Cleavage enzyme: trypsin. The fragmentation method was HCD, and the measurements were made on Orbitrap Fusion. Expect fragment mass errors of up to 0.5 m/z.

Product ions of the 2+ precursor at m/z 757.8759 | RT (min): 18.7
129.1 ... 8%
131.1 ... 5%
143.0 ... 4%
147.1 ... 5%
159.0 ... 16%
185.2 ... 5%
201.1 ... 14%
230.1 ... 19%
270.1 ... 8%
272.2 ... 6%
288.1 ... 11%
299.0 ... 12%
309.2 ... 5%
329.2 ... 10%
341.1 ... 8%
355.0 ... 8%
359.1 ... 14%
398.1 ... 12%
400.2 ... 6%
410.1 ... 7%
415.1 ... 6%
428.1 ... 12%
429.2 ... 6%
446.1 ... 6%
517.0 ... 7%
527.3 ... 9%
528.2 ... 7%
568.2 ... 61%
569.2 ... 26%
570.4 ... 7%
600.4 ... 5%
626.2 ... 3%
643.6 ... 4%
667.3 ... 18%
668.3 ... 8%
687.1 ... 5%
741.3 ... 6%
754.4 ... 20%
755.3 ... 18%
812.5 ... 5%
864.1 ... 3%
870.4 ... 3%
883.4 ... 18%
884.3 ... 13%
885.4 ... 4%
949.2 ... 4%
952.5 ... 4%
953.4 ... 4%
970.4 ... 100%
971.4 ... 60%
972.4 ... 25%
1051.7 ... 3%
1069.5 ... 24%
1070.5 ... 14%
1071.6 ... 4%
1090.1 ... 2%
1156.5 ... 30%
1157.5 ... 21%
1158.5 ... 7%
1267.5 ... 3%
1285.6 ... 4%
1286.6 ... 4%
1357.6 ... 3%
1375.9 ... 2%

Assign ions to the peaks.
131.1 a2 | 159.0 b2 | 230.1 b3 | 272.2 y2 | 329.2 y3 | 341.1 b4-H2O | 359.1 b4 | 400.2 y4 | 428.1 b5-H2O | 446.1 b5 | 527.3 b6-H2O | 568.2 y6 | 569.2 y6 isotope | 667.3 y7 | 668.3 y7 isotope | 754.4 y8 | 883.4 y9 | 884.3 y9 isotope | 952.5 y10-H2O | 953.4 y10-NH3 | 970.4 y10 | 971.4 y10 isotope | 1069.5 y11 | 1070.5 y11 isotope | 1156.5 y12 | 1157.5 y12 isotope | 1267.5 y13-H2O | 1285.6 y13 | 1286.6 y13 isotope

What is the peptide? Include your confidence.
SAAESVSESVPAAGPR (confidence 99%)

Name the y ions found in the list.
y2, y3, y4, y6, y7, y8, y9, y10, y11, y12 and y13.

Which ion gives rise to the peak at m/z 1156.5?
mz=1156.5; ion=y12; description=the last 12 residues (SVSESVPAAGPR), charge 1+

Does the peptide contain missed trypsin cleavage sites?
The peptide contains none.

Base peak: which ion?
m/z 970.4, ion y10, the last 10 residues (SESVPAAGPR), charge 1+.